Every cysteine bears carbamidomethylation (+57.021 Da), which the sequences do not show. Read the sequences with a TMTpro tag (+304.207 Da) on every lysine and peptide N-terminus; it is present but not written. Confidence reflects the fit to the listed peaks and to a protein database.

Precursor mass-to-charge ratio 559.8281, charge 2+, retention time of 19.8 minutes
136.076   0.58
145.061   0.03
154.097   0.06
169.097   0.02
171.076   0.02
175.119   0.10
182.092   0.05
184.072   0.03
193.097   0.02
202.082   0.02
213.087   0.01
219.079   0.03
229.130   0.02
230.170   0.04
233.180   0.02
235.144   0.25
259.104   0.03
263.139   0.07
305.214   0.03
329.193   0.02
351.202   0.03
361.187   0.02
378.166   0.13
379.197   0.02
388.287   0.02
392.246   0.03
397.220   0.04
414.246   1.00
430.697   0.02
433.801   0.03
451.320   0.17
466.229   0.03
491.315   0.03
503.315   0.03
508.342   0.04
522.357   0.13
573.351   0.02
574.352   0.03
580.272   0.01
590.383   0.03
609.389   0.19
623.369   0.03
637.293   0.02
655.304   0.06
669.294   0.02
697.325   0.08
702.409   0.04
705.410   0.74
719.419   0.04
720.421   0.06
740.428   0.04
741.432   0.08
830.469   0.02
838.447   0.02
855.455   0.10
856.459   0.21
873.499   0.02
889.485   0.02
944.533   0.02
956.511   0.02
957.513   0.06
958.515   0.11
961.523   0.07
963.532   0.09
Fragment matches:
y1	175.12
y4	414.25
b1	392.25
b2	491.32
b3	590.38
b4	705.41
b6	873.50
b7	944.53
y2-NH3	229.13
y4-NH3	397.22
cleaved tag	305.21
Possible peptides:
  SVVDPAAR, fairly high, 95%
PTMs: only the fixed ones | Error: +0.0 ppm | Share of listed intensity explained: 38% | Cleavages seen: 6 of 7 | From protein: PRELI domain containing protein 3A (Prelid3a, Q8VE85) | Species: Mus musculus | Measured neutral mass: 1117.642 Da | Residues the ladder does not order: P5-A6

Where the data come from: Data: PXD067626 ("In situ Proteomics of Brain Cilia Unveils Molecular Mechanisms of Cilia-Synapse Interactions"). Sample source (organism): Mus musculus. Recorded for this sample: extract: streptavidin-enriched biotinylated proteins; fraction: fraction 4. Digestion was done with trypsin. Frag. method: HCD.